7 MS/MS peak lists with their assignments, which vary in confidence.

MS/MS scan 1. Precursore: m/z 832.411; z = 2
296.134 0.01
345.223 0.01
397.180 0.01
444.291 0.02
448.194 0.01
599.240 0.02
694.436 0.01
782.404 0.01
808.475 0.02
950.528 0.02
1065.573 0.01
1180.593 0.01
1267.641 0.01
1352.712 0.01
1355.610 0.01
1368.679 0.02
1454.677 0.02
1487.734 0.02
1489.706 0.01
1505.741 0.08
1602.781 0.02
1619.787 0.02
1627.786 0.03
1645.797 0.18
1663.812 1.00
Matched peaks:
mz,ion
296.134,b3
345.223,y3
397.180,b4
444.291,y4
599.240,b6
694.436,y6
808.475,y7
1065.573,y9
1180.593,y10
1267.641,y11
1368.679,y12
1487.734,y13-H2O
1489.706,b14
1505.741,y13
1663.812,precursor
First choice: GTHTSDEQNHLVVAR
Certainty: 99%
Calculated monoisotopic mass: 1662.8074 Da; Share of listed intensity explained: 79%

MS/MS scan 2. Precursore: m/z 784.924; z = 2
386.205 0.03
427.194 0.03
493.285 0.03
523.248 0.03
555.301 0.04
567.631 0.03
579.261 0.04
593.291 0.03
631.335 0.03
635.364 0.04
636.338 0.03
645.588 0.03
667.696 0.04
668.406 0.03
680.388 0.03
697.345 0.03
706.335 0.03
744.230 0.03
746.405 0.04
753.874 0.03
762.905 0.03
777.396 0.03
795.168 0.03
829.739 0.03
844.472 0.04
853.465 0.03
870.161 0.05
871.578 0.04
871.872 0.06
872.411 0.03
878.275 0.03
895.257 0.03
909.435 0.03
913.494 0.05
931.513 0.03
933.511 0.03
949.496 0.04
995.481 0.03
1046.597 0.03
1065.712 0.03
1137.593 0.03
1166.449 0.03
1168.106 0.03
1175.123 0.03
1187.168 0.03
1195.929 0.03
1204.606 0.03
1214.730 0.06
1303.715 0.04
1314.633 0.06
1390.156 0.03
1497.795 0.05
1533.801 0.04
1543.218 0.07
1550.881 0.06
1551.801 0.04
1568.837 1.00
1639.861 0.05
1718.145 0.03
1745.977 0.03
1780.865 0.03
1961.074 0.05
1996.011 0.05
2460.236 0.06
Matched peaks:
mz,ion
523.248,y4
636.338,y5
933.511,b8
949.496,y8
1046.597,b9
1303.715,y11
1568.837,precursor
First choice: HQLIQEALIFDNK
Certainty: 50%

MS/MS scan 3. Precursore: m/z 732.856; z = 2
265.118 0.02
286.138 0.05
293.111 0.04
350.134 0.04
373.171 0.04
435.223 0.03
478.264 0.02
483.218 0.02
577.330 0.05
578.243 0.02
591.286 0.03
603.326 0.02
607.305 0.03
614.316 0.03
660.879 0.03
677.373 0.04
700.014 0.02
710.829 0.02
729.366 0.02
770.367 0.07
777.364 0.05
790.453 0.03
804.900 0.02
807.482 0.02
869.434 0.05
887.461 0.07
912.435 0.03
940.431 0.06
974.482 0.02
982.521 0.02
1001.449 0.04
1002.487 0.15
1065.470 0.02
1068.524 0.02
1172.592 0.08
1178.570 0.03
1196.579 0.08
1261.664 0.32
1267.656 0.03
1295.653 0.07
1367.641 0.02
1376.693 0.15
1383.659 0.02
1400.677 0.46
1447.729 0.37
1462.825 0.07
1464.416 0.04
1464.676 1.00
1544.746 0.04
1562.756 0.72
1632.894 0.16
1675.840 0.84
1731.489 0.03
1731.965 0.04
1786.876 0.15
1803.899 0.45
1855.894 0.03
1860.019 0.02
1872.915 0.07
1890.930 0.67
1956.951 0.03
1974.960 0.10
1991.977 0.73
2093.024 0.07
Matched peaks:
mz,ion
265.118,a2
293.111,b2
350.134,b3
577.330,y5
578.243,b5
887.461,y7
1002.487,y8
1172.592,y10
First choice: YEGIDFYTSITR
Certainty: 60%

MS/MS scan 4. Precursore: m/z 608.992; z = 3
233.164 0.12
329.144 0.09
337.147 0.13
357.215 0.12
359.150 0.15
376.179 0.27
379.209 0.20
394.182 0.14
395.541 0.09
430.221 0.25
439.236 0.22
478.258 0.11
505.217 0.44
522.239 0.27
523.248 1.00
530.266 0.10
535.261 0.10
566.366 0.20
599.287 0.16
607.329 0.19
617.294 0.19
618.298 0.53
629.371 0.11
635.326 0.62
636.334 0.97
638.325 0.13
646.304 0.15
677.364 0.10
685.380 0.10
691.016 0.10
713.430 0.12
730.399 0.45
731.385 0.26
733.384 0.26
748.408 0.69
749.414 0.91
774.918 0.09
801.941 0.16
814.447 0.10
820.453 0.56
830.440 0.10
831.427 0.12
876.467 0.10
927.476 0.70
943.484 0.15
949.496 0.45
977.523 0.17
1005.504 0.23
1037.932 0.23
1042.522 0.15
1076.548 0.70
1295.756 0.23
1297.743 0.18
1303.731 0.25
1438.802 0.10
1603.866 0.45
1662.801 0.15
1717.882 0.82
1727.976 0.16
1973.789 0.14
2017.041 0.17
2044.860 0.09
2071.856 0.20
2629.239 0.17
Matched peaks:
mz,ion
329.144,int QEA
359.150,y3-NH3
376.179,y3
379.209,int HQL
394.182,b3
430.221,b7-NH3++
505.217,b4-NH3
522.239,b4
523.248,y4
530.266,b9-NH3++
607.329,a5
618.298,b5-NH3
635.326,b5
636.334,y5
730.399,b6-H2O
731.385,b6-NH3
748.408,b6
749.414,y6
820.453,y7
831.427,b14-NH3++
876.467,b7
949.496,y8
1005.504,b8
1076.548,b9
1303.731,y11
First choice: QQHQLIQEALIFDNK
Certainty: 99%
Calculated monoisotopic mass: 1823.9530 Da; Share of listed intensity explained: 58%

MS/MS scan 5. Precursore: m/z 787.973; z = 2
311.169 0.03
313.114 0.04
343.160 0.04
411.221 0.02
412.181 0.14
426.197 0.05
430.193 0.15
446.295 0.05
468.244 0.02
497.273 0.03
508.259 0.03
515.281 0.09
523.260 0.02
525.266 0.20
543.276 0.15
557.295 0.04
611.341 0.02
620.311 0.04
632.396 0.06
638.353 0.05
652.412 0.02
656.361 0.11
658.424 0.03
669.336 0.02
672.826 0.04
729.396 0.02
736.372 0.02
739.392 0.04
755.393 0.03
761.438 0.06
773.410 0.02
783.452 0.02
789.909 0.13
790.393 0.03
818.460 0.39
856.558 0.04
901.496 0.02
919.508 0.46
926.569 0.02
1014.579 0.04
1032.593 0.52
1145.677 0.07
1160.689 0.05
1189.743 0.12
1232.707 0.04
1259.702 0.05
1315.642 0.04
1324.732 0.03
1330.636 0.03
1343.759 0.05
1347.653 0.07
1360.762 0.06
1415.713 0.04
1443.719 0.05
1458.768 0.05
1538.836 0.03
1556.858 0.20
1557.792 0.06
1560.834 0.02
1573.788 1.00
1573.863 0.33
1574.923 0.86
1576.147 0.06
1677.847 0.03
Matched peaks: nothing assigned
First choice: unidentified

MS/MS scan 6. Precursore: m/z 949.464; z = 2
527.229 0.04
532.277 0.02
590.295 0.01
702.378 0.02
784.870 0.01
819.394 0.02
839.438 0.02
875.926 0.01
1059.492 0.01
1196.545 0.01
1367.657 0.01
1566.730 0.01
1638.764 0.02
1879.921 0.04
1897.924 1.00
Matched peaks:
mz,ion
527.229,y4
532.277,b5
702.378,b7
819.394,y15++
839.438,b8
875.926,y16++
1059.492,y9
1196.545,y10
1566.730,y14
1897.924,precursor
First choice: FIAAEGIHTGQFVYC(+57.02)GK
Certainty: 90%
Calculated monoisotopic mass: 1896.9193 Da; Share of listed intensity explained: 92%

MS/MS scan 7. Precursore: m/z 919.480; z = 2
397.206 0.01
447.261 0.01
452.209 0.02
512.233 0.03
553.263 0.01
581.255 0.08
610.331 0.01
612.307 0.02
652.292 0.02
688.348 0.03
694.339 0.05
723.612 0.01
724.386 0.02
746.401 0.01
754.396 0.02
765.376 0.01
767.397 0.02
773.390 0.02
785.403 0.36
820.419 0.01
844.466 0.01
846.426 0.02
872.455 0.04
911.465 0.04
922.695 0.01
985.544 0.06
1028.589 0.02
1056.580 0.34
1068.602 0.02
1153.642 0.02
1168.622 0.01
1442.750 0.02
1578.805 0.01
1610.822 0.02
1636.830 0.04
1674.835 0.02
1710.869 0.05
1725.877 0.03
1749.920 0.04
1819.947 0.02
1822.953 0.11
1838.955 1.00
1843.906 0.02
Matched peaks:
mz,ion
397.206,y3
512.233,y4
724.386,y6
846.426,b15++
1610.822,y14
First choice: LNLNTNHGHILVDYSK
Certainty: 90%
Calculated monoisotopic mass: 1836.9482 Da; Share of listed intensity explained: 4%

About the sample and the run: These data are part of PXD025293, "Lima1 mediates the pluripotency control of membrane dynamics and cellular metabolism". The specimen is from Mus musculus. Digestion of the proteins employed trypsin. Mass spectrometer: timsTOF Pro. Fragment peaks have been charge-reduced to 1+ wherever their charge could be determined.